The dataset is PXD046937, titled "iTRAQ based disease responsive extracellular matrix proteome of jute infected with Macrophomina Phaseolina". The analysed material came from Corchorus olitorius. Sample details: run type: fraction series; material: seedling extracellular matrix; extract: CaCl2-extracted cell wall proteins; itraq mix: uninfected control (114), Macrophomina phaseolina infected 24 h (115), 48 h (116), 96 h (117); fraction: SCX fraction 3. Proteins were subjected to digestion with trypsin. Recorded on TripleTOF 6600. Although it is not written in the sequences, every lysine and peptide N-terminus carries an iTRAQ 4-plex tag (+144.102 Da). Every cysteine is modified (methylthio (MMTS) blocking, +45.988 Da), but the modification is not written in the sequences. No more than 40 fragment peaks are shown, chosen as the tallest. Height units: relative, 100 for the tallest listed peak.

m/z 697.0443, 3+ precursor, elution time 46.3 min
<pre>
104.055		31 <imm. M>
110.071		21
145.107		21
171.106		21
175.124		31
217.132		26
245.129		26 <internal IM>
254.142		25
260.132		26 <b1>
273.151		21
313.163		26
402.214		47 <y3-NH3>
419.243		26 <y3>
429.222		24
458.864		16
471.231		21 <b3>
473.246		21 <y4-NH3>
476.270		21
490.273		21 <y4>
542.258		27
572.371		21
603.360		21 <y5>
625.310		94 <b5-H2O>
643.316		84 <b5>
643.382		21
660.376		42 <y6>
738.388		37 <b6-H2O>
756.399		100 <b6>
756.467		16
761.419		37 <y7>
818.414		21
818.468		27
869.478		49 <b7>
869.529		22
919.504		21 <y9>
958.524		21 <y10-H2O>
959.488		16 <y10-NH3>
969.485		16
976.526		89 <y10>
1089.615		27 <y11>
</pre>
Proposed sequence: DPNATIIMLGTGTGIAPFR
Assignment confidence: very strong, 99%
Not ruled out: none in contention
Elemental formula: C90[13C]3H153N24[15N]O27S
Matched intensity: 67%
Backbone bonds with an ion: 13 of 18
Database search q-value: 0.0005
Order not fixed by the main ion series: P2-N3, A4-T5, T11-G12, P17-R19